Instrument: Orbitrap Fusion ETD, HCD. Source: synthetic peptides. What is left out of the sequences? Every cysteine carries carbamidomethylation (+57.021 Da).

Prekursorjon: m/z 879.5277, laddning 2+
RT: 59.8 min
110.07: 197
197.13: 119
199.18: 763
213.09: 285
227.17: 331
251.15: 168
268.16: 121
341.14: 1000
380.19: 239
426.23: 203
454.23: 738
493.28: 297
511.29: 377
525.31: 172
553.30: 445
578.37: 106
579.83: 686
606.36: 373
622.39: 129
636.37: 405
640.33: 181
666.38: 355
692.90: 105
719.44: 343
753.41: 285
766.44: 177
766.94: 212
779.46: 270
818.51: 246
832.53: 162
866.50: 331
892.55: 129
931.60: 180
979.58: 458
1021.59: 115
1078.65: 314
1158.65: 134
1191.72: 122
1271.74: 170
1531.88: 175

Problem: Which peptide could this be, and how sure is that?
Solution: LLPDQLVLLLEHLLE (confidence 0.99)

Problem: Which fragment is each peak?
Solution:
- 110.07: imm(H)
- 199.18: a2
- 227.17: b2
- 341.14: int(PDQ)
- 380.19: int(LEH)
- 454.23: int(LPDQ)
- 493.28: y4-H2O
- 511.29: y4
- 553.30: int(PDQLV)
- 640.33: y5
- 666.38: int(PDQLVL)
- 692.90: b12²⁺
- 753.41: y6
- 766.44: y13²⁺
- 766.94: y13²⁺+i
- 779.46: b7
- 866.50: y7
- 892.55: b8
- 979.58: y8
- 1078.65: y9
- 1191.72: y10
- 1531.88: y13

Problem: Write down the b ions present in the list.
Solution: b2, b7, b8 and b12.

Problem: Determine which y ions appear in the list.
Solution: y4, y5, y6, y7, y8, y9, y10 and y13.

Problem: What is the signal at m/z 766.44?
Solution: m/z 766.44: y13²⁺, the last 13 residues (PDQLVLLLEHLLE), charge 2+.